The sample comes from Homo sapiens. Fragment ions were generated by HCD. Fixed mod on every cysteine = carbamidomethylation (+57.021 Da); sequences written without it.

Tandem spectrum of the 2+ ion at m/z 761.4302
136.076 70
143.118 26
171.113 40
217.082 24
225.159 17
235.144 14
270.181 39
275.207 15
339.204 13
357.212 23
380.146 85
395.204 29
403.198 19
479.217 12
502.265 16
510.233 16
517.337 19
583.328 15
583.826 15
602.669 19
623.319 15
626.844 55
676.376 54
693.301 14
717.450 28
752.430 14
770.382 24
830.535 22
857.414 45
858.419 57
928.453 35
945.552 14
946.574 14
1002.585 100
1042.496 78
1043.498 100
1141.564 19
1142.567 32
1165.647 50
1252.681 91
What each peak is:
275.207: y2
517.337: y4
717.450: y6
830.535: y7
945.552: y8
1002.585: y9
1165.647: y10
583.328: y10^2
1252.681: y11
626.844: y11^2
676.376: y12^2
171.113: b2
270.181: b3
357.212: b4
339.204: b4-H2O
502.265: b5-H2O
143.118: a2
752.430: prec-H2O^2
136.076: imm. Y
583.826: y10^2 isotope
Matches: {"GLVSYGDITVELKK": "almost certain, 99%"}
Elemental formula: C69H116N16O22 | Mass error: +0.6 ppm | Intensity explained: 52% | Bond coverage: 9 of 13 | Organism: Homo sapiens | Precursor neutral mass: 1520.846 Da | Order taken from the database: G1-L2, T9-V10, E11-L12